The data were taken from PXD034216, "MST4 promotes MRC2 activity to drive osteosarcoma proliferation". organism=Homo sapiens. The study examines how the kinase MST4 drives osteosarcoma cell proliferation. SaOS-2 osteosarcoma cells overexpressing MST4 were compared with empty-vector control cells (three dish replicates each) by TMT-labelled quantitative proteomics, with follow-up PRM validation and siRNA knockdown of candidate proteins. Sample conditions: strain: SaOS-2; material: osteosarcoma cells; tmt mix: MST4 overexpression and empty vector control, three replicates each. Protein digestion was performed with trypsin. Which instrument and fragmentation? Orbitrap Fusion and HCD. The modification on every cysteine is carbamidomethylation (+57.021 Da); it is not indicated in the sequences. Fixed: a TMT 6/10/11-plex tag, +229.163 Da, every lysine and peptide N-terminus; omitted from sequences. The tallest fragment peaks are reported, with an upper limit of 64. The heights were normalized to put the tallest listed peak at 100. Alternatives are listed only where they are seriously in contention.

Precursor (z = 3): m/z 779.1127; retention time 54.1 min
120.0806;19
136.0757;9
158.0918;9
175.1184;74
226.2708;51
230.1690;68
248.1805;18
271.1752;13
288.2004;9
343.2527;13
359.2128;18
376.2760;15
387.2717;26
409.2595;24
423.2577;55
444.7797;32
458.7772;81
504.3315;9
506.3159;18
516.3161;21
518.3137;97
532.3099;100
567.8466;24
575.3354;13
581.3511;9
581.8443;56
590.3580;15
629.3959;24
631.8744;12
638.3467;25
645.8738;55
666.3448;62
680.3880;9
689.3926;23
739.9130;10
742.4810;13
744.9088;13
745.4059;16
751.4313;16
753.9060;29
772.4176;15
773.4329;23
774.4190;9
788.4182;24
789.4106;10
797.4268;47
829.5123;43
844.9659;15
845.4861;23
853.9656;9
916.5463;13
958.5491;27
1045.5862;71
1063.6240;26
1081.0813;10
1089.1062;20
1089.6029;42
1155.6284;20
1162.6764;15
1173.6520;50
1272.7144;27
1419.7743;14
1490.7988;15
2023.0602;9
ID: EKEAFVQSESIIEVLR
P(correct): 99%
Calculated mass: 2334.3201 Da; Mass error: -1.6 ppm; Bond coverage: 14 of 15; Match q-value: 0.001; From protein: Transmembrane protein 131 (TMEM131, Q92545); Location: 60-75; Organism: Homo sapiens; Termini: one end was not made by the enzyme; Stretches of unproven order: K2-E3
Identified fragments: imm(F) = 120.0806; y1-NH3 = 158.0918; y1 = 175.1184; whole tag = 230.1690; y2-NH3 = 271.1752; y2 = 288.2004; b1 = 359.2128; y3 = 387.2717; b3++ = 423.2577; b4++ = 458.7772; y4 = 516.3161; b5++ = 532.3099; b6++ = 581.8443; y5 = 629.3959; b7++ = 645.8738; b8-H2O++ = 680.3880; b8++ = 689.3926; y6 = 742.4810; b9-H2O++ = 744.9088; b9-NH3++ = 745.4059; b9++ = 753.9060; parent-NH3+++ = 773.4329; b10-H2O++ = 788.4182; b10++ = 797.4268; y7 = 829.5123; b11-H2O++ = 844.9659; b11++ = 853.9656; b4 = 916.5463; y8 = 958.5491; y9 = 1045.5862; b5 = 1063.6240; y10-H2O = 1155.6284; b6 = 1162.6764; y10 = 1173.6520; y11 = 1272.7144; y12 = 1419.7743; y13 = 1490.7988